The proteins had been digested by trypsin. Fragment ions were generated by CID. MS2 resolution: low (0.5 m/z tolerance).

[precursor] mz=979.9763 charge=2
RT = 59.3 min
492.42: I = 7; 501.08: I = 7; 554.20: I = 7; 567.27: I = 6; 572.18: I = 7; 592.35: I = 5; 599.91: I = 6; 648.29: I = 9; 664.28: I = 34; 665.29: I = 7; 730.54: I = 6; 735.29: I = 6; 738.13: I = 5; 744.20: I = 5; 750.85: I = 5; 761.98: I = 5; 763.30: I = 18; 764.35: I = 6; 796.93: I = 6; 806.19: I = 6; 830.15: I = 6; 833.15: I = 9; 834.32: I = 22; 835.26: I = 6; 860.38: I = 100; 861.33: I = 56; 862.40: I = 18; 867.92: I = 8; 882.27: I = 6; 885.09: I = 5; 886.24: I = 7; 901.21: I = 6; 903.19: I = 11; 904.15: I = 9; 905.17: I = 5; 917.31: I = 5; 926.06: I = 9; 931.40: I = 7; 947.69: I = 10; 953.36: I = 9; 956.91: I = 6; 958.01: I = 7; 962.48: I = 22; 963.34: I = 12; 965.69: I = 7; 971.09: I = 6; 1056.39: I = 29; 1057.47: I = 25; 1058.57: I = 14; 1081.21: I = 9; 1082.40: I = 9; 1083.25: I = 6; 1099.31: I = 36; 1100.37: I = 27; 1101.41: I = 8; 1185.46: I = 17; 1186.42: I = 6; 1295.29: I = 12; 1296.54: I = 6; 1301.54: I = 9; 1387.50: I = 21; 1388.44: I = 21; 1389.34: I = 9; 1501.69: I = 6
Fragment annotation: b6-H2O (554.20), b6 (572.18), y6 (664.28), y6 isotope (665.29), y14++ (750.85), y7 (763.30), y7 isotope (764.35), y8 (860.38), y8 isotope (861.33), b9-NH3 (886.24), b9 (903.19), y10 (1056.39), b11-NH3 (1082.40), b11-NH3 isotope (1083.25), b11 (1099.31), b11 isotope (1100.37), y11 (1185.46), y11 isotope (1186.42), y13 (1387.50), y13 isotope (1388.44)
Putative peptide: SANDAISDEPVPVGDGFIR (near certain, 99%)
Modified residues: none
Calculated monoisotopic mass: 1957.9381 Da
Error: -0.0 ppm
Measured neutral mass: 1957.938 Da
Residues whose order the peaks leave open: S1-A5, S7-D8, P10-V11, G14-R19